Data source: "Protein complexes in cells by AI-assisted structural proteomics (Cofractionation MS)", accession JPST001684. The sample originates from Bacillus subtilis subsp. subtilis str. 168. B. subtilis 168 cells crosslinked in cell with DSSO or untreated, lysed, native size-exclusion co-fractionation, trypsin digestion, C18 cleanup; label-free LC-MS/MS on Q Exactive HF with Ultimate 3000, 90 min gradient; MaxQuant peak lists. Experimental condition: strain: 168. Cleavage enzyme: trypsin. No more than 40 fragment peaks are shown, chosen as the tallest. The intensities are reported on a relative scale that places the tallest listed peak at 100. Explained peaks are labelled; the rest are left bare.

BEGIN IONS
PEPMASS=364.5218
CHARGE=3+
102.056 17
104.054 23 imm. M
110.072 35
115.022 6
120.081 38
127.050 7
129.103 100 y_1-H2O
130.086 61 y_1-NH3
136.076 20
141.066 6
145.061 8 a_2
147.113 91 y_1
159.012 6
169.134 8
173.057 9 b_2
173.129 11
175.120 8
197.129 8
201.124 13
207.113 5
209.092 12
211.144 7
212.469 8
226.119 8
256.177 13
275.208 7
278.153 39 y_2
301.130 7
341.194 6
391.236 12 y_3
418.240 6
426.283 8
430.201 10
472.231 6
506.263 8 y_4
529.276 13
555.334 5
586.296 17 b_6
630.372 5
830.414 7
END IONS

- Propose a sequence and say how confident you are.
  DGVRGTDLMK, confident, 99%

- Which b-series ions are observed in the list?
  b2 and b6.